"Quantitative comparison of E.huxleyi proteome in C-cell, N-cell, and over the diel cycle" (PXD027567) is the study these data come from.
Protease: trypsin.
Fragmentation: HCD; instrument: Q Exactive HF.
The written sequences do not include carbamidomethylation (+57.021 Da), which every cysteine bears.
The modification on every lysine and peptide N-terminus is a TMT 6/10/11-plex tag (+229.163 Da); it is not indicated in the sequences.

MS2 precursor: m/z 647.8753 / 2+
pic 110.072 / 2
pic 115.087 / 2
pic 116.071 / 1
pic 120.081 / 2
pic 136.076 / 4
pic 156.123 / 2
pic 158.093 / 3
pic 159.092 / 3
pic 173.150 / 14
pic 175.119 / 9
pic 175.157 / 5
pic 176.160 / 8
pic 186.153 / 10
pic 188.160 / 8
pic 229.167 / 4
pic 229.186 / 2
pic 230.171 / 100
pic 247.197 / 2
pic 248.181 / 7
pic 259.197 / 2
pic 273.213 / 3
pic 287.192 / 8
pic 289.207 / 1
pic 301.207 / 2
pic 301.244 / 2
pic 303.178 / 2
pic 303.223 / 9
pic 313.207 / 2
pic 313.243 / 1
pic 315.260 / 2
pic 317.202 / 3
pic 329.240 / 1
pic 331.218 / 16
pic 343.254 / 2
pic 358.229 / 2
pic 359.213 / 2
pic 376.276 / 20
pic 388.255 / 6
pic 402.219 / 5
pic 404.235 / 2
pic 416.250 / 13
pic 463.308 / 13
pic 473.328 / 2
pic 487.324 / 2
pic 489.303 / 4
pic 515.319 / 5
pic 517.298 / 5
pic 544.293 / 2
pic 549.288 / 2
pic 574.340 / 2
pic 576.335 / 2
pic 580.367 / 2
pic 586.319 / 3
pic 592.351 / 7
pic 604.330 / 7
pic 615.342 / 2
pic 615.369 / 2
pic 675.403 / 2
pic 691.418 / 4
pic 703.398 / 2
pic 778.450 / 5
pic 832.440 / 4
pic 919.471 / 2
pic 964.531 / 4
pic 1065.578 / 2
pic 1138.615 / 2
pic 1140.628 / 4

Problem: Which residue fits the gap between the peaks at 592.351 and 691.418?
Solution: The residue matching the gap of 99.067 is valine (V), residue mass 99.068.

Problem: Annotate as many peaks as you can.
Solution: 376.276 y(1) +K, 463.308 y(2) +S, 592.351 y(3) +E, 691.418 y(4) +V, 778.450 y(5) +S, 964.531 y(6) +W, 331.218 b(1) +T, 517.298 b(2) +W, 604.330 b(3) +S, 703.398 b(4) +V, 832.440 b(5) +E, 919.471 b(6) +S, 574.340 y(3)-H2O, 586.319 b(3)-H2O, 303.223 a(1), 489.303 a(2), 576.335 a(3), 675.403 a(4), 159.092 immonium W, 230.171 intact tag

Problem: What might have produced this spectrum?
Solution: TWSVESK
Confidence in the match: confident

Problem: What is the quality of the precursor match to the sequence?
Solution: The error is +2.0 ppm, given a calculated m/z of 647.8740.

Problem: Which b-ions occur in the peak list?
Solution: b1, b2, b3, b4, b5 and b6.

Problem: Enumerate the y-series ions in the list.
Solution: y1, y2, y3, y4, y5 and y6.